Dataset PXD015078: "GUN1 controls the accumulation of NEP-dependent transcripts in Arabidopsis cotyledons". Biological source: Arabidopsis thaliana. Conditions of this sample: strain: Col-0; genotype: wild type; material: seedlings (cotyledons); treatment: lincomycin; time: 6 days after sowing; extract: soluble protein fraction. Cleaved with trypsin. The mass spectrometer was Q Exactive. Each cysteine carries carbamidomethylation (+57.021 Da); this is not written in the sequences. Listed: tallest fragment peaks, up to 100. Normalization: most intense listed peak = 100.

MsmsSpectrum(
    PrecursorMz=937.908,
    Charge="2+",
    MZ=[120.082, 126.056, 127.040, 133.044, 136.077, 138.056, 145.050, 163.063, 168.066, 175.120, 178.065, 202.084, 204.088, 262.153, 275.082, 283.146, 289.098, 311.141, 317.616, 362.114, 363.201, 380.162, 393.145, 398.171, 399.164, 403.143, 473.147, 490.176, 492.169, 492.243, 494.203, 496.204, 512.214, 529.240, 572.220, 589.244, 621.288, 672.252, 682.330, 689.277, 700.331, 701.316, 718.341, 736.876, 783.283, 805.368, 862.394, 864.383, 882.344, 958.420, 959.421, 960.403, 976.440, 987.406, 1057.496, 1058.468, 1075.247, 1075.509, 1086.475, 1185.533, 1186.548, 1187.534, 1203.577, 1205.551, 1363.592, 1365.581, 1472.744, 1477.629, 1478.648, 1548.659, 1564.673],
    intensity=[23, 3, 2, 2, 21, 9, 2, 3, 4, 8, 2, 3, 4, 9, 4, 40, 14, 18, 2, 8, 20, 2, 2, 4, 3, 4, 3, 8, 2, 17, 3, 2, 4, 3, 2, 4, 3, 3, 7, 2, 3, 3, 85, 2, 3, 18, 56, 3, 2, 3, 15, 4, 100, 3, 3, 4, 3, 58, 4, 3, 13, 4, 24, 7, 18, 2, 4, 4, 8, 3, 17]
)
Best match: FYSNCQVNGSPEETSR
Reliability: 99%
Other possibilities: none
Molecular formula: C77H115N23O30S
Calculated mass: 1873.7901 Da
Explained intensity: 85%
Backbone bonds with an ion: 15 of 15
Measured neutral mass: 1873.801 Da
Peaks accounted for: 976.440 is y9; 718.341 is y6; 1075.509 is y10; 862.394 is y8; 283.146 is a2; 1203.577 is y11; 120.082 is immonium F; 136.077 is immonium Y; 363.201 is y3; 1363.592 is y12; 311.141 is b2; 805.368 is y7; 1564.673 is y14; 492.243 is y4; 959.421 is y9-NH3; 289.098 is internal CQ; 1186.548 is y11-NH3; 262.153 is y2; 362.114 is internal SNC; 490.176 is internal SNCQ; 175.120 is y1; 1477.629 is y13; 512.214 is b4; 403.143 is internal NCQ; 398.171 is b3; 275.082 is internal NC; 864.383 is y15²⁺; 202.084 is internal SN; 701.316 is y6-NH3; 494.203 is b4-H2O; 621.288 is y5; 783.283 is b6-NH3; 700.331 is y6-H2O; 958.420 is y9-H2O; 1057.496 is y10-H2O; 672.252 is b5; 380.162 is b3-H2O; 882.344 is b7-NH3; 133.044 is immonium C(cam)